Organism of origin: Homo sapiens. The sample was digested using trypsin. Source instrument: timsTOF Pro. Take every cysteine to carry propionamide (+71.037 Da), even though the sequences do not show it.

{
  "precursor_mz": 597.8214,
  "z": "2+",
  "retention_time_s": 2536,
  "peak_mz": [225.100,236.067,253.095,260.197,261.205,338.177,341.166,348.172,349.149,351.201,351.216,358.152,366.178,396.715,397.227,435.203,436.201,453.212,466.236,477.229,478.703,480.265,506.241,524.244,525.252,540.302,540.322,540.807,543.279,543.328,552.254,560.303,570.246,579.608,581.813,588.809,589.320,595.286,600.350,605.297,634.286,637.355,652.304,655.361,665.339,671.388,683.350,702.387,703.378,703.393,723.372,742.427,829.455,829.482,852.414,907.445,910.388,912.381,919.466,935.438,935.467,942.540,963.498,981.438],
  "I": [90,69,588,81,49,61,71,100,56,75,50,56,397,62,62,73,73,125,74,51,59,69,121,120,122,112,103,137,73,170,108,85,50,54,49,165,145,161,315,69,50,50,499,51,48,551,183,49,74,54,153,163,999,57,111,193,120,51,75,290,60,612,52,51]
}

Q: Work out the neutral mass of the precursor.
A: Result 1193.628 Da; calc: (m/z − 1.00728) × 2.

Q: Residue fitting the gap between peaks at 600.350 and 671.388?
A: Difference 71.038, in line with alanine (A) (residue mass 71.037).

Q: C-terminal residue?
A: Lysine, K.

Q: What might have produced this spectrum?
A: DHISAAGPWLK, 99%

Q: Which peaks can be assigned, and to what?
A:
225.100 → a2
253.095 → b2
260.197 → y2
338.177 → a3
348.172 → b3-H2O
366.178 → b3
435.203 → b4-H2O
453.212 → b4
506.241 → b5-H2O
524.244 → b5
540.302 → y10(2+)
540.807 → y10(2+) M+1
543.328 → y4
588.809 → precursor-H2O(2+)
595.286 → b6
600.350 → y5
634.286 → b7-H2O
652.304 → b7
671.388 → y6
742.427 → y7
829.455 → y8
907.445 → a9
935.438 → b9
942.540 → y9

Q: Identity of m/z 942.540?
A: The peak at m/z 942.540 belongs to y9, i.e. the last 9 residues (ISAAGPWLK), charge 1+.

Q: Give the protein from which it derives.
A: Aconitate hydratase, mitochondrial (ACO2, Q99798), residues 595 to 605.